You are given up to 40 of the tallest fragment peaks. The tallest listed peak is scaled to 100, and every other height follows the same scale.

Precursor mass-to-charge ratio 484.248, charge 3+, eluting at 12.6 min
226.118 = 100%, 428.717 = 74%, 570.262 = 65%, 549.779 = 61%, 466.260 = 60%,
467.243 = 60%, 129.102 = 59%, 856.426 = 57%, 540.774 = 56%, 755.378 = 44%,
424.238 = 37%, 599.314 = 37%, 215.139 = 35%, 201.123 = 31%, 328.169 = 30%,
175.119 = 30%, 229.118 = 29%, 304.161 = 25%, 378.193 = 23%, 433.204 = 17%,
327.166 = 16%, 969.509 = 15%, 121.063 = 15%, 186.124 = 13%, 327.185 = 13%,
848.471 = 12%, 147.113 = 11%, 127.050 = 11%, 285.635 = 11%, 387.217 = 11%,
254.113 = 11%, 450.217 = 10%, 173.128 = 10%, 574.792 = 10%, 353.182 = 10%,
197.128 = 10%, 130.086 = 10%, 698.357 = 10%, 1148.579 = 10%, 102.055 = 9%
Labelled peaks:
Imm-E	102.055
a2	127.050
y1	175.119
internal GK	186.124
internal IT-18	197.128
internal VE-28	201.123
internal IT	215.139
a3	226.118
internal VE	229.118
b3	254.113
y4^2	285.635
y2	304.161
b4	353.182
y6^2	378.193
y7^2	428.717
y3	433.204
y9-18^2	540.774
y9^2	549.779
y4	570.262
y10^2	599.314
y5	698.357
y6	755.378
y7	856.426
y8	969.509
Proposed sequence: D[Dehydrated]GVVEITGKHEER [0.85]
Modifications: dehydration on D1
Source protein: Heat shock protein beta-1 (HSPB1, P04792)
Protein's organism: Homo sapiens

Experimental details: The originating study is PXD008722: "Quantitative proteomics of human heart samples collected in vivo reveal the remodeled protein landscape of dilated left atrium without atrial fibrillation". The analysed material came from Homo sapiens. Digestion enzyme: trypsin. Recorded with HCD fragmentation (instrument: Q Exactive).